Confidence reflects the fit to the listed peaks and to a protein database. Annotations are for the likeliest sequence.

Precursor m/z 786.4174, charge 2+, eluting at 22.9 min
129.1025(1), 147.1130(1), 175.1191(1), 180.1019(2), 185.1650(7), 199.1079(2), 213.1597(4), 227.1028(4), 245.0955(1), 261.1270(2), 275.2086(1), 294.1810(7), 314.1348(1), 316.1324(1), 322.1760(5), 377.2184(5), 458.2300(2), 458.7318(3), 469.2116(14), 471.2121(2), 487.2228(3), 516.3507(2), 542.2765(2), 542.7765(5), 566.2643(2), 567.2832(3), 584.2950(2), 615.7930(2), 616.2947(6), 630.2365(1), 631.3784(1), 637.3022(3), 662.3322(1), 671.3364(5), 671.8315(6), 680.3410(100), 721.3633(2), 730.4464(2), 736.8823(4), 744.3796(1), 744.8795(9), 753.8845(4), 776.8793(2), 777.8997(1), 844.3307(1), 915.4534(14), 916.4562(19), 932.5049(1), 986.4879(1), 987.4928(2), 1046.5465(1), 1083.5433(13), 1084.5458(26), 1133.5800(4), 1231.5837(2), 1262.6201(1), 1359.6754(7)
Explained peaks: y12++ at 680.3410, a2+ at 185.1650, y12+ at 1359.6754, y12-NH3++ at 671.8315, y12-H2O++ at 671.3364, y13++ at 736.8823, int(PE) at 227.1028, b2+ at 213.1597, y10+ at 1133.5800, int(PE-CO) at 199.1079, y4+ at 516.3507, y6+ at 730.4464, y8+ at 932.5049, y1-H2O+ at 129.1025, int(PESNSD) at 630.2365, y1+ at 147.1130, int(PES) at 314.1348, y2+ at 275.2086, y11+ at 1262.6201, parent-NH3++ at 777.8997, y9+ at 1046.5465, y5+ at 631.3784
Best candidate: VLPESNSDVDQLKK
Certainty: 99%
Precursor error: -0.0 ppm
Intensity explained: 48%

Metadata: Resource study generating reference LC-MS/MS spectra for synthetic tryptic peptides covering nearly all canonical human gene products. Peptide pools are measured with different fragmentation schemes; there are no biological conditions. Conditions of this sample: run type: standard. Which fragmentation method? HCD. Sample: chemically synthesised peptides.